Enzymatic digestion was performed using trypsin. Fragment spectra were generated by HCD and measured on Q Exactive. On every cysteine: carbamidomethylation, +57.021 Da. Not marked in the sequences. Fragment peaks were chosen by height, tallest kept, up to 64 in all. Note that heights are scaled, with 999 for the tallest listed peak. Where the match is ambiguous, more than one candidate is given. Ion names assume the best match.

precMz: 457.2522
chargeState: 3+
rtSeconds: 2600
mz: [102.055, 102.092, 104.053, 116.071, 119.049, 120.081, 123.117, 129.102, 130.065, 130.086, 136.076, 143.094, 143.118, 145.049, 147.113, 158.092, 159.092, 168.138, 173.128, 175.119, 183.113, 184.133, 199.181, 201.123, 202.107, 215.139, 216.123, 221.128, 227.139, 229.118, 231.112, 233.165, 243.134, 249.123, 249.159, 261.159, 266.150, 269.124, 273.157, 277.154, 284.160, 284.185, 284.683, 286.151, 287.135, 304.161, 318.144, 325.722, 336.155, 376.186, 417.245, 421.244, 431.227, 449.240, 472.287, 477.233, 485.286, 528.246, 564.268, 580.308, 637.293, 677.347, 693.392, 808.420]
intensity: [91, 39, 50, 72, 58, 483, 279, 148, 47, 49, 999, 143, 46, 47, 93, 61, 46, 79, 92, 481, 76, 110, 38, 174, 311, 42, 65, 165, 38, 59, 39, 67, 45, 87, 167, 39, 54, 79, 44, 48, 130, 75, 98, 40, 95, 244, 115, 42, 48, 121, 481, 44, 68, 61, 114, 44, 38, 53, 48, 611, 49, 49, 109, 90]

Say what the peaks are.
* 175.119 = y(1) +R
* 304.161 = y(2) +E
* 417.245 = y(3) +I
* 580.308 = y(4) +Y
* 693.392 = y(5) +I
* 808.420 = y(6) +D
* 201.123 = b(2) +IS
* 449.240 = b(4) +TF
* 677.347 = b(6) +LD
* 158.092 = y(1)-NH3
* 286.151 = y(2)-H2O
* 287.135 = y(2)-NH3
* 183.113 = b(2)-H2O
* 284.160 = b(3)-H2O
* 431.227 = b(4)-H2O
* 173.128 = a(2)
* 421.244 = a(4)
* 215.139 = internal IE-CO
* 221.128 = internal TF-CO
* 229.118 = internal LD
* 231.112 = internal TF-H2O
* 233.165 = internal FL-CO
* 243.134 = internal IE
* 249.123 = internal TF
* 249.159 = internal IY-CO
* 261.159 = internal FL
* 277.154 = internal IY
* 318.144 = internal STF-H2O
* 336.155 = internal STF
* 376.186 = internal FLD
* 477.233 = internal TFLD
* 102.055 = imm E
* 120.081 = imm F
* 136.076 = imm Y

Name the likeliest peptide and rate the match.
ISTFLDIYIER - 0.99

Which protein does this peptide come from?
Formate acetyltransferase (pflB, A0A414DAF3, Mediterraneibacter gnavus), residues 274 to 284 (other genes whose proteins hold it: 2).